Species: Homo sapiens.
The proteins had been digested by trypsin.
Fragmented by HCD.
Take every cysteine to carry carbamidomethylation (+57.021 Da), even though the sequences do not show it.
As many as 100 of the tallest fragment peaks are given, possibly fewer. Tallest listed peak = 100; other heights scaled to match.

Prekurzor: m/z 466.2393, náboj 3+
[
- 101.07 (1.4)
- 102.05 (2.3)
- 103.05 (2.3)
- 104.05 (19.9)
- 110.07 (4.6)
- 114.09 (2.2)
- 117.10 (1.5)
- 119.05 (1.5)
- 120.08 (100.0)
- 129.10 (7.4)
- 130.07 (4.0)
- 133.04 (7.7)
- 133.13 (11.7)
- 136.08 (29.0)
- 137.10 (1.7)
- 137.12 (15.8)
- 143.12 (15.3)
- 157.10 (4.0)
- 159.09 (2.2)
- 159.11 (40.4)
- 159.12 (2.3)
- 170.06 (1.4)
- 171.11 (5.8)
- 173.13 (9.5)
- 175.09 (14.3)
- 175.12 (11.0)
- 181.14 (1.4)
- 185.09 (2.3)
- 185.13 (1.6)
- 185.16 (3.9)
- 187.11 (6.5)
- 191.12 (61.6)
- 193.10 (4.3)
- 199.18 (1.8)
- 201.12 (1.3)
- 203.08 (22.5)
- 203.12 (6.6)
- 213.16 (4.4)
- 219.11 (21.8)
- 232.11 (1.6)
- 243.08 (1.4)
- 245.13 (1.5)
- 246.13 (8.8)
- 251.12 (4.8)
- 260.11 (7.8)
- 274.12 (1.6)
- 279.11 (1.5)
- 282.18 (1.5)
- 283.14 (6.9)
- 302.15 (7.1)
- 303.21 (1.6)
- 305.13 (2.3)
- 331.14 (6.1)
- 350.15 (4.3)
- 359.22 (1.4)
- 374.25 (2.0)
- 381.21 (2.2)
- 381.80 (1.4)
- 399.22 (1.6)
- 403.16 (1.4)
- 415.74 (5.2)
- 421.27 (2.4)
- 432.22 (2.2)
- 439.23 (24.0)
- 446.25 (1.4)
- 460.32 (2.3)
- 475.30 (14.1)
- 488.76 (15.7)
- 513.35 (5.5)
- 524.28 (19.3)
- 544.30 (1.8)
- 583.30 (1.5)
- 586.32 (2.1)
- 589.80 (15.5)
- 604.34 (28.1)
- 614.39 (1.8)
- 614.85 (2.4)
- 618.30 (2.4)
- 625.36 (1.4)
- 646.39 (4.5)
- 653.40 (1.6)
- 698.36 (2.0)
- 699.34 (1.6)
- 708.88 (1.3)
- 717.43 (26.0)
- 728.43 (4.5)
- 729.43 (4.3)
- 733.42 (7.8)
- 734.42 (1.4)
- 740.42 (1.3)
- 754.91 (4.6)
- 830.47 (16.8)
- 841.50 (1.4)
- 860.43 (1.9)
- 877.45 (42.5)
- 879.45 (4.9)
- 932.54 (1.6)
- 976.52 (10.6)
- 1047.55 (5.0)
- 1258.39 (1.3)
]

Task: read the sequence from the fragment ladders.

The precursor has m/z 466.2393 and charge 3+, which gives a neutral mass of 1395.696 Da.

From a start of water plus a proton (19.018), the y ions read from the C-terminal end:
y1 175.12: +156.10 = R
y2 303.21: +128.09 = K
y3 374.25: +71.04 = A
y4 475.30: +101.05 = T
y5 604.34: +129.04 = E
y6 717.43: +113.09 = L/I
y7 877.45: +160.02 = C(+57.02)
y8 976.52: +99.07 = V
Last y ion to whole peptide (MH+): 420.18 = residues not identified by this step

b fragments, read from the N-terminus, starting with one proton (1.007):
b2 219.11: +218.10 = perhaps A + F (order unknown)
b3 350.15: +131.04 = M

Across the two ladders, b 350.15 to the complement of y 976.52: 71.04 = A

Partial sequence: [gap 218.10]MAVCLETAKR. L stands for leucine or isoleucine, which have the same mass.

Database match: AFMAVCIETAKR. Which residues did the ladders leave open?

The gap of 218.10 is AF, calculated 218.106.
Peptide mass: 1395.700 Da (calculated).

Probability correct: 0.99
Peak assignments: 102.05 (imm(E)), 104.05 (imm(M)), 120.08 (imm(F)), 133.04 (imm(C(cam))), 143.12 (AV-CO internal), 171.11 (AV internal), 175.09 (MA-CO internal), 175.12 (y1+), 191.12 (a2+), 203.08 (MA internal), 219.11 (b2+), 232.11 (VC-CO internal), 246.13 (CI-CO internal), 251.12 (FM-CO internal), 260.11 (VC internal), 274.12 (CI internal), 279.11 (FM internal), 302.15 (MAV internal), 303.21 (y2+), 331.14 (AVC internal), 350.15 (b3+), 359.22 (y6++), 374.25 (y3+), 439.23 (y7++), 475.30 (y4+), 488.76 (y8++), 524.28 (y9++), 586.32 (y5-H2O+), 589.80 (y10++), 604.34 (y5+), 717.43 (y6+), 860.43 (y7-NH3+), 877.45 (y7+), 976.52 (y8+)